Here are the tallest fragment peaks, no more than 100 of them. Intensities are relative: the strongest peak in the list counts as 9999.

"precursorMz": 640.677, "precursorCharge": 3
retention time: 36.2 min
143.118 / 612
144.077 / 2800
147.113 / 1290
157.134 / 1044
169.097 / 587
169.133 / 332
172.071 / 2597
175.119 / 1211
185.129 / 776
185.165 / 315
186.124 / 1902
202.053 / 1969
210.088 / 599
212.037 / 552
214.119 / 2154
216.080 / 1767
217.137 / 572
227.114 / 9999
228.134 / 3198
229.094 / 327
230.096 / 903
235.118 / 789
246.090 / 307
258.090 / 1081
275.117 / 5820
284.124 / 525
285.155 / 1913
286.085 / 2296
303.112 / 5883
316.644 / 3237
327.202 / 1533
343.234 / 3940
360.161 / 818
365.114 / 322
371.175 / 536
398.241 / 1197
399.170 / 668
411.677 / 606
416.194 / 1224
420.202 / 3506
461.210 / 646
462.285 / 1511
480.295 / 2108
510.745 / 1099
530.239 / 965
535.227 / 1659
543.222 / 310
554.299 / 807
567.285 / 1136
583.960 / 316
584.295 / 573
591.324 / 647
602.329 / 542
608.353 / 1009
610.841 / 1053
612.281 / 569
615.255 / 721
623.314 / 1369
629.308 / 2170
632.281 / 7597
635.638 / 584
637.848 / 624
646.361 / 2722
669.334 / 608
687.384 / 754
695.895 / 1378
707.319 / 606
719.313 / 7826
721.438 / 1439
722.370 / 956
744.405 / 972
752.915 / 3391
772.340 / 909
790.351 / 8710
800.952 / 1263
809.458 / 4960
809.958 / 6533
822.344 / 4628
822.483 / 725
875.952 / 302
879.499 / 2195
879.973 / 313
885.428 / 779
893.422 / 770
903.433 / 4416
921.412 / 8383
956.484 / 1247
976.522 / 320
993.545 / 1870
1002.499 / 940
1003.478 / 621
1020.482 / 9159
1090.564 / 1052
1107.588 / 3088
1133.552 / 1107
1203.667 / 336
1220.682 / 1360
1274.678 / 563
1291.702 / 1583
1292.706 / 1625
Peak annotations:
a1 144.08
y1 147.11
b1 172.07
a2 275.12
NVA internal 285.16
b2-NH3 286.09
b2 303.11
INV internal 327.20
y3 343.23
INVA internal 398.24
b3-NH3 399.17
b3 416.19
y4-H2O 462.29
y4 480.30
b4 530.24
y10++ 554.30
y5-NH3 591.32
y11-NH3++ 602.33
y5 608.35
y11++ 610.84
b5-NH3 612.28
b5 629.31
y12-NH3++ 637.85
y12++ 646.36
y13-NH3++ 687.38
y13++ 695.90
y6 721.44
y14-NH3++ 744.41
y14++ 752.92
y15-NH3++ 800.95
y15++ 809.46
y15++ isotope 809.96
y7 822.48
y8 879.50
y9-NH3 976.52
y9 993.55
y10-NH3 1090.56
y10 1107.59
y11 1220.68
y12-NH3 1274.68
y12 1291.70
y12 isotope 1292.71
Sequence: [Carbamidomethyl]-NMINVALNNGTLQHPVK
Estimated confidence: toss-up, 55%
Other contenders: NM[Carbamidomethyl]INVALNNGTLQHPVK - long shot, 25%; anything else - long shot, 20%
Localization is not certain.
Measured neutral mass: 1919.009 Da

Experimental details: Conditions of this sample: method: data-dependent acquisition. Peptides were produced with trypsin as the protease. MS/MS fragmentation: HCD.